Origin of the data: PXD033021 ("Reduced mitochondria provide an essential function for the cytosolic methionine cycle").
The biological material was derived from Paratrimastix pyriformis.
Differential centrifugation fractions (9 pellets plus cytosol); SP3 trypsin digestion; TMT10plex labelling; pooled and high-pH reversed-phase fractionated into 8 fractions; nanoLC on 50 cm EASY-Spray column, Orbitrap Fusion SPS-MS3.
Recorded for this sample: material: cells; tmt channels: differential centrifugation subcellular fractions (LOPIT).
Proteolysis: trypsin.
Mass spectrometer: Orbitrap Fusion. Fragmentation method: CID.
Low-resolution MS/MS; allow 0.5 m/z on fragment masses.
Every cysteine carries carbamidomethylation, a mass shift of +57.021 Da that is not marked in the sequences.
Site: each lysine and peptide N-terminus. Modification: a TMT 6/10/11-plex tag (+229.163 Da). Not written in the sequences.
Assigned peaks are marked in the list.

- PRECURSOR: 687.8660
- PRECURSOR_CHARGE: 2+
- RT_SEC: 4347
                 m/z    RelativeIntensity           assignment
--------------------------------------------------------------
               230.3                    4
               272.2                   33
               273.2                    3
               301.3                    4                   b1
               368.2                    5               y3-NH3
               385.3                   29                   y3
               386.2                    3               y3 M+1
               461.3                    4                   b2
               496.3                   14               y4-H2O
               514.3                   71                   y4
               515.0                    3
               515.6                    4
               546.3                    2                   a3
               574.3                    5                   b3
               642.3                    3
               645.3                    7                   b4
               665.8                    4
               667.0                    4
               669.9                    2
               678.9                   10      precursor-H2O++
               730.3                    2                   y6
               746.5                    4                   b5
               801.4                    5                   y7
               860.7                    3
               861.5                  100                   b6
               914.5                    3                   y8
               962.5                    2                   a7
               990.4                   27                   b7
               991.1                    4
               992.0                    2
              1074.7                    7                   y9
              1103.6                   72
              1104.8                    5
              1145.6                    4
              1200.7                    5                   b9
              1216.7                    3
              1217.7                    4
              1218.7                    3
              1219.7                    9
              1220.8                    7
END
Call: ACLATDEPIR (confident)
Formula: C55[13C]4H100N15[15N]O19S
Monoisotopic mass: 1373.7176 Da
Mass error: -0.1 ppm
Share of listed intensity explained: 64%
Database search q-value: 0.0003
Source protein: Nucleolar 27S pre-rRNA processing Urb2/Npa2 C-terminal domain-containing protein (PAPYR_2978, A0ABQ8USQ2)
Species: Paratrimastix pyriformis
Precursor neutral mass: 1373.717 Da
Order not shown by the fragments: P8-I9